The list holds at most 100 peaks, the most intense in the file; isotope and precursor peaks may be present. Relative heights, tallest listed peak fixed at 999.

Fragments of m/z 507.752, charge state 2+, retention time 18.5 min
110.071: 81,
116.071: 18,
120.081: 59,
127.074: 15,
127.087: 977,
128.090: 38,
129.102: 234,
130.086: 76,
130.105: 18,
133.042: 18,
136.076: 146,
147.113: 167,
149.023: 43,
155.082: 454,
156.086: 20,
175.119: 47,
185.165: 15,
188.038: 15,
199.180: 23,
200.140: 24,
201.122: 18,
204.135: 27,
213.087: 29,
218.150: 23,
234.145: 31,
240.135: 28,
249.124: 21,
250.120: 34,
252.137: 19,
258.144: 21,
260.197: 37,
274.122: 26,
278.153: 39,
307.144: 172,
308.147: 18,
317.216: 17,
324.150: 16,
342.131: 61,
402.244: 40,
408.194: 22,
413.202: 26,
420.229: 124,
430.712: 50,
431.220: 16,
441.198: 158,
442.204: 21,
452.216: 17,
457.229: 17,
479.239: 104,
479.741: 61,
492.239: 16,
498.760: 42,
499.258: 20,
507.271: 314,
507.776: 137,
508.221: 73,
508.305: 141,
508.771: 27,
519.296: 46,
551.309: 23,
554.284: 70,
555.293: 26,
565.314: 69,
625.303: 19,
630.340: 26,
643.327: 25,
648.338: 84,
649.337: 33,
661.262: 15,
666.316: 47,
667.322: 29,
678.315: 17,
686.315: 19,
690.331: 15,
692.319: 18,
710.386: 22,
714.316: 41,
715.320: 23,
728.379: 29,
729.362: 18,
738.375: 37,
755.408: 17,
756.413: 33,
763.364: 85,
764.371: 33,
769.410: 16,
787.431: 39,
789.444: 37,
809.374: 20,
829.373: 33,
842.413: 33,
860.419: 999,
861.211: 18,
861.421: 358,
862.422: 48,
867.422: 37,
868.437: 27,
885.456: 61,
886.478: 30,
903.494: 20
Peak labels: 860.42 [y7] | 127.09 [a2] | 155.08 [b2] | 861.42 [y7 13C] | 129.10 [y1-H2O] | 307.14 [y2] | 147.11 [y1] | 441.20 [int PDEV] | 420.23 [y3] | 479.24 [y8(2+)] | 763.36 [y6] | 648.34 [y5] | 130.09 [y1-NH3] | 554.28 [int PDEVI] | 342.13 [int PDE] | 479.74 [y8(2+) 13C] | 430.71 [y7(2+)] | 862.42 [y7 13C2] | 519.30 [y4] | 714.32 [int PDEVIC[Carbamidomethyl]] | 128.09 [a2 13C] | 649.34 [y5 13C] | 842.41 [y7-H2O] | 764.37 [y6 13C] | 213.09 [int PD] | 274.12 [int IC[Carbamidomethyl]] | 715.32 [int PDEVIC[Carbamidomethyl] 13C] | 442.20 [int PDEV 13C] | 156.09 [b2 13C] | 252.14 [b3] | 130.11 [y1-H2O 13C] | 308.15 [y2 13C] | 133.04 [Imm-C(cam)] | 457.23 [int DEVI]
Matches:
1) GPPDEVIC[Carbamidomethyl]K (99%)
PTMs: carbamidomethylation on C8; Chemical formula: C43H71N11O15S; Explained intensity: 65%; Protein: Tubulin-specific chaperone D (Tbcd, Q8BYA0); Position in protein: 837-845; Organism: Mus musculus

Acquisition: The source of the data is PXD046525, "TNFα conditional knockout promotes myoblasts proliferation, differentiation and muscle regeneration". The sample analysed here came from Mus musculus. Sample details: material: primary myoblasts; genotype: floxed control (Tnf flox); time: 2 days differentiation; extract: cytoplasmic protein fraction. The protease here was trypsin. Instrument: Orbitrap Exploris 480; fragmentation: HCD.